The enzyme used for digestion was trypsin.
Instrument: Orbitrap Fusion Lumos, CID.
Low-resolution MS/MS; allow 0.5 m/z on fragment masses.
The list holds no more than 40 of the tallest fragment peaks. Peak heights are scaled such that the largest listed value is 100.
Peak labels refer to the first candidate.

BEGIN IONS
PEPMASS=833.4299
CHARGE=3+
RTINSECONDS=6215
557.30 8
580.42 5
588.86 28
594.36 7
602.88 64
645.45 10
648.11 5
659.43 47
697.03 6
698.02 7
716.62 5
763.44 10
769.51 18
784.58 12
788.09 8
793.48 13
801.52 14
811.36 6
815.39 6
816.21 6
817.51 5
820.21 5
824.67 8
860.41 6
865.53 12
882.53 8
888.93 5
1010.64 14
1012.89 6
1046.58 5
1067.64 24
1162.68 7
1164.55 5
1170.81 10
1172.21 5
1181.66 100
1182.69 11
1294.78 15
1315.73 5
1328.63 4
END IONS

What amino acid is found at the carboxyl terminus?
R, that is, arginine.

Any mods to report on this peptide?
Yes. To be listed: a TMT 6/10/11-plex tag on the N-terminus.

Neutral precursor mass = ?
Multiplying (m/z − 1.00728) by 3 gives a neutral mass of 2497.268 Da.

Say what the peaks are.
y5 594.36; y10 1181.66; y11 1294.78; y12²⁺ 716.62; b4 557.30; b6 769.51; b7 882.53; b8 1010.64; b9 1067.64; b10²⁺ 602.88; b11²⁺ 659.43; b15²⁺ 888.93; b20²⁺ 1162.68; y15²⁺ or b7-NH3 865.53; y10 isotope 1182.69

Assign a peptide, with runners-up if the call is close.
[TMT6plex]-AAANPDLQGHLPSFQQSAFNR
Confidence in the match: confident
Competing matches: none

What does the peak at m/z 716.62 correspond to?
m/z 716.62 = y12²⁺; the last 12 residues (HLPSFQQSAFNR), charge 2+.

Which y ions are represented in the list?
y5, y10, y11 and y12.